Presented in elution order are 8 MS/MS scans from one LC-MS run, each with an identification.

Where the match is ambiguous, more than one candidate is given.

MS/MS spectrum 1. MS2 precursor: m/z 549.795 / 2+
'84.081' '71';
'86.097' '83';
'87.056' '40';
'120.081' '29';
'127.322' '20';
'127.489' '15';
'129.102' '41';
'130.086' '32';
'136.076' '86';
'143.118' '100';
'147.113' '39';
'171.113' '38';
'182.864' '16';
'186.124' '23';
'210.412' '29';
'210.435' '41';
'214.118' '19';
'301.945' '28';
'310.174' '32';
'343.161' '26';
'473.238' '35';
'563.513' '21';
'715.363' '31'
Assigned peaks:
y(1) +K: 147.113
y(2) +Y: 310.174
y(3) +Y: 473.238
y(5) +EI: 715.363
b(2) +VA: 171.113
y(1)-H2O: 129.102
y(1)-NH3: 130.086
a(2): 143.118
int. NV-CO: 186.124
int. NV: 214.118
int. NVE: 343.161
K-NH3 immonium: 84.081
L/I immonium: 86.097
N immonium: 87.056
Y immonium: 136.076
Proposed sequence: VANVEIYYK - 0.99
Share of listed intensity explained: 78%

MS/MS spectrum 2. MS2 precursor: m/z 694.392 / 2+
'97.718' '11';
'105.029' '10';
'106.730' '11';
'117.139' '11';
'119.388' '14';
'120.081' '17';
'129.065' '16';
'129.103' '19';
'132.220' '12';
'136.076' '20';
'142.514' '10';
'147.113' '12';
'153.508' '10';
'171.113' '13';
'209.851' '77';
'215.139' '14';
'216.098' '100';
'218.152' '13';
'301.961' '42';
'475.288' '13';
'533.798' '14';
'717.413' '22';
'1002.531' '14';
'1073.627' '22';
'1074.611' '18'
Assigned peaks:
y(1) +K: 147.113
y(2) +A: 218.152
y(5) +SGL: 475.288
y(7) +LE: 717.413
y(11): 1073.627
b(2) +TN: 216.098
y(1)-H2O: 129.103
Proposed sequence: TNVGSVLLESGLAK - 0.90
Share of listed intensity explained: 38%

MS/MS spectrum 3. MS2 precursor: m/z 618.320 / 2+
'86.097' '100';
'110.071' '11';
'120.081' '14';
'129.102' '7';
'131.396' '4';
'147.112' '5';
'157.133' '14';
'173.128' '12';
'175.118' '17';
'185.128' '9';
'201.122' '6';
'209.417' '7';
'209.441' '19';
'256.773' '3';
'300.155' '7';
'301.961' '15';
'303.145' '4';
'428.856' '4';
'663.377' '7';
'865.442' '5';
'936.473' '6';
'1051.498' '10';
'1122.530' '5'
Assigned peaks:
y(1) +R: 175.118
y(5): 663.377
y(7) +SD: 865.442
y(8) +A: 936.473
y(9) +D: 1051.498
y(10) +A: 1122.530
b(2) +IA: 185.128
b(3) +D: 300.155
a(2): 157.133
L/I immonium: 86.097
F immonium: 120.081
Proposed sequence: IADASDLFLDR - 0.99
Share of listed intensity explained: 67%

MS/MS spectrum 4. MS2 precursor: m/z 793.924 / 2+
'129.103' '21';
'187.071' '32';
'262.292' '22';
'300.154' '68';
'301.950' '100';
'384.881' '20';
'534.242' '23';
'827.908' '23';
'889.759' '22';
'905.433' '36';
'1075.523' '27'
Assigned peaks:
y(5): 534.242
y(9): 905.433
y(11) +GI: 1075.523
b(2) +GE: 187.071
b(3) +L: 300.154
y(1)-H2O: 129.103
Proposed sequence: GELLVGIIGSNESGNK - 0.90
Share of listed intensity explained: 52%

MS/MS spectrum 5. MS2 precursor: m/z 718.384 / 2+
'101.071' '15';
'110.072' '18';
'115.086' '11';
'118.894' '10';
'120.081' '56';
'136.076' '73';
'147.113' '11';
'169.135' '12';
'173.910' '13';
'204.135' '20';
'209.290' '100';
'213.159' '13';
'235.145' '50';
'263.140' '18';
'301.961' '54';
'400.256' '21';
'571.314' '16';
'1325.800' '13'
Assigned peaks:
y(1) +K: 147.113
y(2) +G: 204.135
y(4) +PV: 400.256
y(6) +GN: 571.314
b(2) +VY: 263.140
a(2): 235.145
F immonium: 120.081
Y immonium: 136.076
Proposed sequence: VYFDINIGNPVGK - 0.90
Share of listed intensity explained: 51%

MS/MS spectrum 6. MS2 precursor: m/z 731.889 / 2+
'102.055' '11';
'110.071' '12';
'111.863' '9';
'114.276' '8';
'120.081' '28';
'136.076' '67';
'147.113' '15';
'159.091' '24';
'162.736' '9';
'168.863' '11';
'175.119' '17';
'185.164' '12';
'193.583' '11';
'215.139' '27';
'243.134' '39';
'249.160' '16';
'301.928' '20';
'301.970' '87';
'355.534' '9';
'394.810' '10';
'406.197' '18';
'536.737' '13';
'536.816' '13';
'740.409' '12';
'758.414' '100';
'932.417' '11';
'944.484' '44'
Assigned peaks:
y(1) +R: 175.119
y(8): 758.414
b(2) +EL: 243.134
b(3) +Y: 406.197
y(8)-H2O: 740.409
a(1): 102.055
a(2): 215.139
Y immonium: 136.076
W immonium: 159.091
Proposed sequence: ELYLWPSVAASAR - 0.90
Share of listed intensity explained: 49%

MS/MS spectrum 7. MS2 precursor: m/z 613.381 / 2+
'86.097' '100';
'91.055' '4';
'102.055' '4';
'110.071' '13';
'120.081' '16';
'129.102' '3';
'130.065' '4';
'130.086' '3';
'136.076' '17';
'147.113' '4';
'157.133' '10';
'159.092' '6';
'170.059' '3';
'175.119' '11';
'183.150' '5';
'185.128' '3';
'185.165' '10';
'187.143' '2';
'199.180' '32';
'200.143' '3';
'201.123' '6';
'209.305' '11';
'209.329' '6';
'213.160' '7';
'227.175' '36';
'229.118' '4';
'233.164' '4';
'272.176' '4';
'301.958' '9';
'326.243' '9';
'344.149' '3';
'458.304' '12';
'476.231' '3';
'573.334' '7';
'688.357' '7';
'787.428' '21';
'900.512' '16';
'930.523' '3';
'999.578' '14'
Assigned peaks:
y(1) +R: 175.119
y(4) +LAV: 458.304
y(5) +D: 573.334
y(6) +D: 688.357
y(7) +V: 787.428
y(8) +L: 900.512
y(9) +V: 999.578
b(2) +LL: 227.175
b(3) +V: 326.243
a(2): 199.180
int. LA-CO: 157.133
int. LA: 185.128
int. LV-CO: 185.165
int. DL-CO: 201.123
int. LV: 213.160
int. DL: 229.118
L/I immonium: 86.097
Proposed sequence: LLVLVDDLAVR - 0.99
Share of listed intensity explained: 70%

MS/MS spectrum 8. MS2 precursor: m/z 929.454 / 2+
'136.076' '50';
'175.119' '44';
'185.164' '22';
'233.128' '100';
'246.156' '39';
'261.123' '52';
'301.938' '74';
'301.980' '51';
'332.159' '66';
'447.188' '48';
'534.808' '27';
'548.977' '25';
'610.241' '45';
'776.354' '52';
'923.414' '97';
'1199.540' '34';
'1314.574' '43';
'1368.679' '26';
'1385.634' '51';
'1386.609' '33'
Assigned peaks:
y(1) +R: 175.119
y(2) +A: 246.156
y(7): 776.354
y(8) +F: 923.414
y(12): 1385.634
a(2): 185.164
int. PY-CO: 233.128
int. PY: 261.123
int. PYA: 332.159
int. PYAD: 447.188
Y immonium: 136.076
Proposed sequence: VLPYADYIFGNETEAR - 0.90
Share of listed intensity explained: 63%

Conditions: Species listed for the study: Hordeum vulgare and Rhizopus arrhizus. Brewer's spent grain, a brewing side stream, was fermented in solid state with the edible fungus Rhizopus oryzae to make a protein-rich extract for food use. Proteomics characterised the protein composition of raw and fermented spent grain and of protein extracts made from fermented and non-fermented grain, including different fermentation times. Sample details: treatment: solid-state fermentation with Rhizopus oryzae. The peptides result from digestion with trypsin. Mass spectrometer Q Exactive HF, fragmentation HCD.